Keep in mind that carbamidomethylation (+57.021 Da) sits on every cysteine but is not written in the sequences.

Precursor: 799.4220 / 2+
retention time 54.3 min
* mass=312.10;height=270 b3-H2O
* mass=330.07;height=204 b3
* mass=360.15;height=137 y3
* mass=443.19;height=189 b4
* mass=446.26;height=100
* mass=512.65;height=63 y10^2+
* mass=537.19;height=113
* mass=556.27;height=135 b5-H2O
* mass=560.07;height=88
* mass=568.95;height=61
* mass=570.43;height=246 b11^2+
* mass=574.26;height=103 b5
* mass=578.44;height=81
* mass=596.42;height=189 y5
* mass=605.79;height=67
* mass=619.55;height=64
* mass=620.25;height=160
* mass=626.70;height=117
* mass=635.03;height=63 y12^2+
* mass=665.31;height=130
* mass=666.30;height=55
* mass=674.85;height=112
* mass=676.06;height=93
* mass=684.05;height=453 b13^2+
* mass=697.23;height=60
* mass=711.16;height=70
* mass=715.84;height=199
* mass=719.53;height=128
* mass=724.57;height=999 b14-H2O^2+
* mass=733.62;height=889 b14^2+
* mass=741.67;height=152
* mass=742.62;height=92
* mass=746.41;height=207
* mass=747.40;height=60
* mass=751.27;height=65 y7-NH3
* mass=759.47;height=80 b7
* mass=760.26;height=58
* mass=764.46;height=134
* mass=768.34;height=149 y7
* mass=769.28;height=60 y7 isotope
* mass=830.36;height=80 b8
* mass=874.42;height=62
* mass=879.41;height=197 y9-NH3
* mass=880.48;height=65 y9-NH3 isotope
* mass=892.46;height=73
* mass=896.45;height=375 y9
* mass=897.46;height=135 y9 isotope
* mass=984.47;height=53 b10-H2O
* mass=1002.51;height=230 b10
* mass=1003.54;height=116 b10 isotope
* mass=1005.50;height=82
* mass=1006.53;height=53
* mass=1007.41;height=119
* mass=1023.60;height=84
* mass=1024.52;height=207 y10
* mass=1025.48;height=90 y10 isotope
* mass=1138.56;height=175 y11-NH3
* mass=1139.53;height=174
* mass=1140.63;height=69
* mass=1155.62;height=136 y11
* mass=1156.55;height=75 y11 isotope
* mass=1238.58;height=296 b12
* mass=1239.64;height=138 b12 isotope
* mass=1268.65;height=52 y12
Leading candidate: DTIIMKGAGDHVKVN [confident, 99%]
Modifications: none
Formula: C68H116N20O22S
Precursor mass error: +0.0 ppm
Intensity explained: 68%
Backbone bonds with an ion: 11 of 14
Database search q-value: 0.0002
Protein match: Heat shock protein 60, mitochondrial (hsp60, Q09864)
Location: 360-374
Protein's organism: Schizosaccharomyces pombe
Measured neutral mass: 1596.829 Da

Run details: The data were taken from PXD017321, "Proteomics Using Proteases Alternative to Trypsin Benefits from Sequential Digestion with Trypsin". The sample was prepared from Schizosaccharomyces pombe OY26. Sample conditions: strain: oy26; material: whole cell lysate; extract: in-gel digest with AspN. Protease used: Asp-N. Tandem mass spectra were obtained on LTQ Orbitrap Elite by means of CID fragmentation. Expect fragment mass errors of up to 0.5 m/z.